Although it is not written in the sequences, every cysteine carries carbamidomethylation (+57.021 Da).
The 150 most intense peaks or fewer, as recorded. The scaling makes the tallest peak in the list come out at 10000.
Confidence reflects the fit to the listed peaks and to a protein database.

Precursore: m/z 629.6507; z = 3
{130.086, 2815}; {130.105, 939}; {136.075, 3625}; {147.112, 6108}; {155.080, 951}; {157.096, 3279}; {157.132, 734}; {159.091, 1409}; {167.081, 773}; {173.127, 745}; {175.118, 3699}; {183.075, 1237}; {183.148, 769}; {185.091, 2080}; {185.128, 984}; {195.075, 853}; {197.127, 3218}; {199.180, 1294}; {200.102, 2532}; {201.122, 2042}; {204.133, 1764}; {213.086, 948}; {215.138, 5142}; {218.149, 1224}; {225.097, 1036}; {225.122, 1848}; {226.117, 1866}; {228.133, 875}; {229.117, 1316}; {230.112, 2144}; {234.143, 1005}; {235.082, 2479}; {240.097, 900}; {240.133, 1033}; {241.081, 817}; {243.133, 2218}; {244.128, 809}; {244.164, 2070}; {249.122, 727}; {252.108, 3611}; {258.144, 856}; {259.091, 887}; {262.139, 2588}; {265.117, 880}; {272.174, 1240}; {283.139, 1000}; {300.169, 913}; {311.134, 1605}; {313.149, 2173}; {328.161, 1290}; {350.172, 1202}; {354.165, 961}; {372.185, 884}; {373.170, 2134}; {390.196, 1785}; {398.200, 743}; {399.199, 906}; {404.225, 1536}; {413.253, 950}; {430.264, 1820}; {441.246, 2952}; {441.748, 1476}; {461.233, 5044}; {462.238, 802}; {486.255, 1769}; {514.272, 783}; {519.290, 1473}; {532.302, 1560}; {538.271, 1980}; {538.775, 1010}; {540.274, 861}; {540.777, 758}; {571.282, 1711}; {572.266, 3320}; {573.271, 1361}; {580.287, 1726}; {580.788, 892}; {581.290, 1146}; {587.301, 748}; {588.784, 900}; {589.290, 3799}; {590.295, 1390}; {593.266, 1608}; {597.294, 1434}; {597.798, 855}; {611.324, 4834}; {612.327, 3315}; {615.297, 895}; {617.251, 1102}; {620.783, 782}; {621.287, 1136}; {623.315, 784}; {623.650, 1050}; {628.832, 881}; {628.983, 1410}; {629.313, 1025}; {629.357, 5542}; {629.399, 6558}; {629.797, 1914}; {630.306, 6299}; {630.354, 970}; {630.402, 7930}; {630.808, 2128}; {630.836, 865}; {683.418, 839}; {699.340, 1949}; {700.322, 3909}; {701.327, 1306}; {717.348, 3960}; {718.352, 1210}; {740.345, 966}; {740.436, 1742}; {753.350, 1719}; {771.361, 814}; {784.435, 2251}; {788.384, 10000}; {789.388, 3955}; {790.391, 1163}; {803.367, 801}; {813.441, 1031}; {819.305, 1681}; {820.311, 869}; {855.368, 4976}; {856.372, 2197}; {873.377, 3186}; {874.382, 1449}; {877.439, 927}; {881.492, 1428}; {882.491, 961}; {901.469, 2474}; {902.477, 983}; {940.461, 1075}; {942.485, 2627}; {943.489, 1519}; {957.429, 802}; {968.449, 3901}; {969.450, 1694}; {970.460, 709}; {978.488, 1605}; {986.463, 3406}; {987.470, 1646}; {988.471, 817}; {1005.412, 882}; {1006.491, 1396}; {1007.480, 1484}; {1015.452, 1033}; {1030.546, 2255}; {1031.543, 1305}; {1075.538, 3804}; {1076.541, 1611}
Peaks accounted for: 147.112: y1 +K, 262.139: y2 +D, 390.196: y3 +Q, 461.233: y4 +A, 589.290: y5 +Q, 717.348: y6 +Q, 788.384: y7 +A, 901.469: y8 +L, 243.133: b2 +EL, 873.377: b7, 986.463: b8 +I, 130.086: y1-NH3, 244.128: y2-H2O, 372.185: y3-H2O, 373.170: y3-NH3, 571.282: y5-H2O, 572.266: y5-NH3, 699.340: y6-H2O, 700.322: y6-NH3, 350.172: y6-H2O++, 771.361: y7-NH3, 225.122: b2-H2O, 354.165: b3-H2O, 740.345: b6-H2O, 855.368: b7-H2O, 968.449: b8-H2O, 215.138: a2, 157.132: internal LA-CO, 185.128: internal LA, 200.102: internal AQ, 201.122: internal DI-CO, 229.117: internal DI, 240.133: internal EK-H2O, 241.081: internal EE-H2O, 258.144: internal EK, 259.091: internal EE, 328.161: internal AQQ, 399.199: internal AQQA, 441.246: internal LAQQ, 486.255: internal KEDI, 462.238: y4 isotope, 573.271: y5-NH3 isotope, 590.295: y5 isotope, 701.327: y6-NH3 isotope, 718.352: y6 isotope, 789.388: y7 isotope, 790.391: y7 2nd isotope, 856.372: b7-H2O isotope, 874.382: b7 isotope, 902.477: y8 isotope, 969.450: b8-H2O isotope, 970.460: b8-H2O 2nd isotope, 987.470: b8 isotope, 988.471: b8 2nd isotope
Candidates, best first: {"ELEEKEDILAQQAQDK": "confident"}
Modifications: none
Elemental formula: C79H131N21O32
Calculated monoisotopic mass: 1885.9269 Da
Error: +1.8 ppm
Share of listed intensity explained: 43%
From protein: CAP-Gly domain containing linker protein 1 (CLIP1, A0A671VVG4)
Order taken from the database: E1-L2, E3-D7
Probably co-isolated: SDSRDEEVSPPMNPVVK, 3+, precursor 629.30. Ions: 784.435: y7, 819.305: b7, 881.492: y8, 1005.412: b9

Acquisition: The sample comes from Sparus aurata. Sample conditions: material: skin mucus; treatment: hypoxia. Proteins were cut into peptides with trypsin. Spectra from Q Exactive.